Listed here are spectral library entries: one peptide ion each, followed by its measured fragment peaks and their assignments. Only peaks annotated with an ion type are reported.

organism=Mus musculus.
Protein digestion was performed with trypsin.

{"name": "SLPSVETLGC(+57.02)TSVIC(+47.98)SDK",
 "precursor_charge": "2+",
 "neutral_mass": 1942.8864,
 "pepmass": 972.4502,
 "msms": [[129.102,1742,"y1-H2O"],[130.086,742,"y1-NH3"],[147.113,2400,"y1"],[167.081,1580,"internal PS-H2O"],[173.129,1896,"a2"],[185.092,1544,"internal PS"],[201.123,656,"b2"],[244.129,551,"y2-H2O"],[262.139,6206,"y2"],[266.150,2671,"internal PSV-H2O"],[284.161,1036,"internal PSV"],[331.159,408,"y3-H2O"],[349.171,6553,"y3"],[367.198,760,"b4-H2O"],[385.207,652,"b4"],[413.203,3384,"internal PSVE"],[466.266,768,"b5-H2O"],[482.151,773,"y4-H2O"],[500.165,10000,"y4"],[514.249,931,"internal PSVET"],[595.313,379,"b6-H2O"],[613.247,3845,"y5"],[627.332,578,"internal PSVETL"],[696.358,704,"b7-H2O"],[712.317,897,"y6"],[799.346,1553,"y7"],[900.397,1195,"y8"],[1117.441,867,"y10"]]}
Conf.: 0.90

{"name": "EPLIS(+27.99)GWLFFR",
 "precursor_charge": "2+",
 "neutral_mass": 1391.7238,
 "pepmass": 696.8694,
 "msms": [[120.081,356,"immonium F"],[159.091,261,"immonium W"],[175.119,1190,"y1"],[183.149,591,"internal PL-CO"],[199.108,818,"a2"],[199.180,2729,"internal LI-CO"],[209.092,1335,"b2-H2O"],[211.144,589,"internal PL"],[227.102,434,"b2"],[227.175,270,"internal LI"],[305.160,344,"y2-NH3"],[322.185,1127,"y2"],[340.187,409,"b3"],[341.124,253,"internal S(+27.99)GW-H2O"],[359.134,254,"internal S(+27.99)GW"],[435.260,683,"b4-H2O"],[452.228,432,"y3-NH3"],[469.255,1560,"y3"],[472.219,324,"internal IS(+27.99)GW"],[582.339,1478,"y4"],[632.348,194,"y10²⁺"],[768.418,728,"y5"],[825.440,2908,"y6"],[922.456,766,"y7-H2O"],[940.466,10000,"y7"],[1053.551,2500,"y8"],[1166.635,1456,"y9"]]}
Conf.: 0.90